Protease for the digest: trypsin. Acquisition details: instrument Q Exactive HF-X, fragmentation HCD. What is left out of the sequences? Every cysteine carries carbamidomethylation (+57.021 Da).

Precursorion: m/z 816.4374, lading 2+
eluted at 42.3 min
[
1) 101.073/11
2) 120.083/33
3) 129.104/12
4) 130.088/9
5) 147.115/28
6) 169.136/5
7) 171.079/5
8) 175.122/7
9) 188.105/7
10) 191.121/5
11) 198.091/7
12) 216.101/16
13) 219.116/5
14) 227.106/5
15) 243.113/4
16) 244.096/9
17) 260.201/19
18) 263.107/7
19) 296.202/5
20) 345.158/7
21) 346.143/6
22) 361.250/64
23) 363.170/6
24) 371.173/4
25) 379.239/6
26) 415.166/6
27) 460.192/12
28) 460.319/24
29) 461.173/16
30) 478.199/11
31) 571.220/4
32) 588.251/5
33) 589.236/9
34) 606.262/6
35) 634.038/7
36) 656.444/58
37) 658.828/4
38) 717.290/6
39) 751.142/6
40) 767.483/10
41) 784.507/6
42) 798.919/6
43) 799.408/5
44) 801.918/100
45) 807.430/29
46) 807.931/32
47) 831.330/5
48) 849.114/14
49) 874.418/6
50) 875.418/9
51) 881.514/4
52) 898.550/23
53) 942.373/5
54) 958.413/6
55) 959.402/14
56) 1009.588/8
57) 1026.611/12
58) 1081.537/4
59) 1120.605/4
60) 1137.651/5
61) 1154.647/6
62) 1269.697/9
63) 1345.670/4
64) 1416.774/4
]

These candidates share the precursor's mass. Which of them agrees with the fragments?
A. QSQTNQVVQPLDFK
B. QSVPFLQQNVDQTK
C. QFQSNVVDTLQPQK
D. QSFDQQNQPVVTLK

Candidate D, QSFDQQNQPVVTLK.

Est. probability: 99%
Fragment assignments:
a1+	101.073
imm. F	120.083
y1-H2O+	129.104
y1-NH3+	130.088
y1+	147.115
a2+	188.105
b2-H2O+	198.091
b2+	216.101
internal-QN	243.113
internal-DQ	244.096
y2+	260.201
internal-FD	263.107
internal-PVV	296.202
b3-H2O+	345.158
b3-NH3+	346.143
y3+	361.250
b3+	363.170
internal-QQN	371.173
b4-H2O+	460.192
y4+	460.319
b4-NH3+	461.173
b4+	478.199
b5-H2O+	588.251
b5-NH3+	589.236
b5+	606.262
y6+	656.444
b6-NH3+	717.290
y7-NH3+	767.483
y7+	784.507
precursor-H2O++	807.430
precursor-H2O++ isotope	807.931
y8-NH3+	881.514
y8+	898.550
b8-H2O+	958.413
b8-NH3+	959.402
y9-NH3+	1009.588
y9+	1026.611
y10-NH3+	1137.651
y11+	1269.697
y12+	1416.774